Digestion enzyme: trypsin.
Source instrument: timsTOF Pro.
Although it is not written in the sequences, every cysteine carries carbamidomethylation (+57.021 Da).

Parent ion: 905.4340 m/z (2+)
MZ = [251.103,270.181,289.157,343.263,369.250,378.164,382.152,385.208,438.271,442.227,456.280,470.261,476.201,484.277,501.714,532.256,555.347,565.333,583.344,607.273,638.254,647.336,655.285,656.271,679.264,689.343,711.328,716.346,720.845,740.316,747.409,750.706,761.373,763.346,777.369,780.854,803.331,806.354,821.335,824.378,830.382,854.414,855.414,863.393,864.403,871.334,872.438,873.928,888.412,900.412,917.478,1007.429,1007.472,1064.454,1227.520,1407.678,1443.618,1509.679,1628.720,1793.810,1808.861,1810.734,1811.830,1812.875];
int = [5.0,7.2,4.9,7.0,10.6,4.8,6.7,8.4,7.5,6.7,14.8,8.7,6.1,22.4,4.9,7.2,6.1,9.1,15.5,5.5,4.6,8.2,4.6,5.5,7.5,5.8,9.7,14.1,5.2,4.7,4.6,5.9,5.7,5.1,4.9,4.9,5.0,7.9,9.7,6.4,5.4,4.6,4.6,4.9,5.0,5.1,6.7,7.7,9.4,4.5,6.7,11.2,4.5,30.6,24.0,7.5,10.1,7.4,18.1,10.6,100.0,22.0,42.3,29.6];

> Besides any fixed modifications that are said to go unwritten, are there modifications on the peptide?
Yes, it carries oxidation on M11.

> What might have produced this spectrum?
VGLVDVYGGSM[Oxidation]PSGWNR
Match probability: 99%

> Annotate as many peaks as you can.
270.18 = b3, 289.16 = y2, 369.25 = b4, 378.16 = internal-DVY, 385.21 = internal-GLVD, 456.28 = a5, 484.28 = b5, 532.26 = y4, 555.35 = a6, 565.33 = b6-H2O, 583.34 = b6, 655.29 = y12-NH3^2+, 716.35 = y6, 863.39 = y7, 864.40 = y7 iso1, 1007.43 = y9, 1064.45 = y10, 1227.52 = y11

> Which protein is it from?
M14 peptidase-family protein (CCNA_01036, A0A0H3C6B8), residues 691 to 707.